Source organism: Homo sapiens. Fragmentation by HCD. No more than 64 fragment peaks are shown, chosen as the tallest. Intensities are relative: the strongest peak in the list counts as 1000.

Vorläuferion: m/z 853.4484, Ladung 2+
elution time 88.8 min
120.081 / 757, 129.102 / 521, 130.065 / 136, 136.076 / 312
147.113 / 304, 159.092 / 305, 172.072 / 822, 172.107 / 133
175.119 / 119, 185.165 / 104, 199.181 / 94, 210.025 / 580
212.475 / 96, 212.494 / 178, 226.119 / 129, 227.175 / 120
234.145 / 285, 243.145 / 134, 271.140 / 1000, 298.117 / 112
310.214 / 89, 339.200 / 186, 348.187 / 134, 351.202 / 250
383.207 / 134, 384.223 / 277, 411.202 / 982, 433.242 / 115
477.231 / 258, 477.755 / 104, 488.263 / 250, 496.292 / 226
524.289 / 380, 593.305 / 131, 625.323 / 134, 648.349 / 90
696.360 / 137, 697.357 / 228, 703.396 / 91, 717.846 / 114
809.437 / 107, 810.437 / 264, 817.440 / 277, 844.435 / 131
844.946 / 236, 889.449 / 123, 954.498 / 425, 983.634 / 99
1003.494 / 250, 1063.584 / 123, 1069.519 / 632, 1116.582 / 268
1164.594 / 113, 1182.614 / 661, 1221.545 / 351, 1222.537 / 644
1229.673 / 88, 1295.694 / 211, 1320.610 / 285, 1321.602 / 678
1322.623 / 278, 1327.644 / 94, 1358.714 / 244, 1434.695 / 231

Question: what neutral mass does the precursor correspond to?
The value is 1704.882 Da, the product of (m/z − 1.00728) and 2.

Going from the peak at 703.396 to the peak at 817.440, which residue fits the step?
Gap: 114.044 | Match: asparagine (N) | Residue mass: 114.043

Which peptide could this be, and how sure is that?
(pyro)-QWLILDHNLLENSK
Chance of being right: 0.99

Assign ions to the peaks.
b3 (411.202), y10 (1182.614), y9 (1069.519), y1-H2O (129.102), y8 (954.498), b4 (524.289), imm W (159.092), y1 (147.113), y2 (234.145), y7 (817.440), b9 (1116.582), y4 (477.231), b8 (1003.494), b11 (1358.714), precursor-NH3 2+ (844.946), a4 (496.292), y11 (1295.694), a3 (383.207), y3 (348.187), precursor-H2O 2+ (844.435), b7 (889.449), y10-H2O (1164.594), b2 (298.117), y8 2+ (477.755), y6 (703.396), y11 2+ (648.349), b10 (1229.673)

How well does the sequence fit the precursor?
Theoretical m/z 853.4490; mass error -0.7 ppm.

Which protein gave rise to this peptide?
Lumican (LUM, P51884), residues 93 to 106.